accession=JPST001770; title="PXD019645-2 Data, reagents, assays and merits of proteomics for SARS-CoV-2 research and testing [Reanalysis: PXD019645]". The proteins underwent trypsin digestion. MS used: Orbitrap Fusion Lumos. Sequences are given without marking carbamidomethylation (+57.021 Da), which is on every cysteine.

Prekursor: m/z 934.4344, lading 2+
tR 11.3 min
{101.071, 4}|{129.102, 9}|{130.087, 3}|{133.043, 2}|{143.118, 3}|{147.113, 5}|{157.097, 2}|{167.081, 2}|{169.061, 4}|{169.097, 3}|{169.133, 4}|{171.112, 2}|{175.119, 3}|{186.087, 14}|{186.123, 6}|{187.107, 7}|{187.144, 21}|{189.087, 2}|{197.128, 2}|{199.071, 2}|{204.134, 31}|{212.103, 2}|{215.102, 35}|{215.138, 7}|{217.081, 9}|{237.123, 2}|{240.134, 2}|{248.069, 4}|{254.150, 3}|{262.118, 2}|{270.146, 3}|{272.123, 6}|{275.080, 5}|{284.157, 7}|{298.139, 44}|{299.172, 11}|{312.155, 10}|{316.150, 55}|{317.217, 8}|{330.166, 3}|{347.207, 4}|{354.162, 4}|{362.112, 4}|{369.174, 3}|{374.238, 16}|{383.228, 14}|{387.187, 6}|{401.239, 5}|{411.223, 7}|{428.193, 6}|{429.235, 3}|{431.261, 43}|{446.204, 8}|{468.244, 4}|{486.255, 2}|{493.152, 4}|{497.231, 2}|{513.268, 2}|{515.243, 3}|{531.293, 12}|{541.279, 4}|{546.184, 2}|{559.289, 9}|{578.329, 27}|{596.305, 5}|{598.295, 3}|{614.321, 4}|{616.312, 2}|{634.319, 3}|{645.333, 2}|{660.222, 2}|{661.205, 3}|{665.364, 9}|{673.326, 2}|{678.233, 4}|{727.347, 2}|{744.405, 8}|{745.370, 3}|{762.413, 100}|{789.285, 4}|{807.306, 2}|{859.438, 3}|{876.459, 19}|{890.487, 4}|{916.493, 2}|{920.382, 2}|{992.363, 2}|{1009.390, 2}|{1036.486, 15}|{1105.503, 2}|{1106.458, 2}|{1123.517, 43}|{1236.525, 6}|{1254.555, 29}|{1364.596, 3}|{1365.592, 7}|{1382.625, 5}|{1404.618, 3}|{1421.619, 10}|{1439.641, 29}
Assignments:
- 147.113: y1
- 204.134: y2
- 317.217: y3
- 374.238: y4
- 431.261: y5
- 578.329: y6
- 665.364: y7
- 762.413: y8
- 876.459: y9
- 1036.486: y10
- 1123.517: y11
- 1254.555: y12
- 1382.625: y13
- 1439.641: y14
- 215.102: b2
- 316.150: b3
- 429.235: b4
- 486.255: b5
- 1106.458: b10
- 129.102: y1-H2O
- 130.087: y1-NH3
- 186.123: y2-H2O
- 744.405: y8-H2O
- 859.438: y9-NH3
- 1105.503: y11-H2O
- 1364.596: y13-H2O
- 1365.592: y13-NH3
- 1421.619: y14-H2O
- 298.139: b3-H2O
- 411.223: b4-H2O
- 468.244: b5-H2O
- 596.305: b6-H2O
- 727.347: b7-H2O
- 187.107: a2
- 401.239: a4
- 143.118: IG-CO internal
- 171.112: IG internal
- 186.087: GQ internal
- 187.144: TI-CO internal
- 189.087: DT-CO internal
- 197.128: TI-H2O internal
- 199.071: DT-H2O internal
- 212.103: NP internal
- 215.138: TI internal
- 217.081: DT internal
- 248.069: SC internal
- 262.118: FGG internal
- 275.080: CN internal
- 299.172: IGQ internal
- 312.155: DTI-H2O internal
- 330.166: DTI internal
- 362.112: SCN internal
- 387.187: DTIG internal
- 446.204: NPSF internal
- 493.152: MSCN internal
- 559.289: PSFGGI internal
- 101.071: imm. Q
- 133.043: imm. C(cam)
Top candidate: VDTIGQMSCNPSFGGIGK
Certainty: almost certain
Modified residues: only the fixed ones; Formula: C78H126N22O27S2; Cleavages seen: 16 of 17; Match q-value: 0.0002; Order not fixed by the main ion series: V1-D2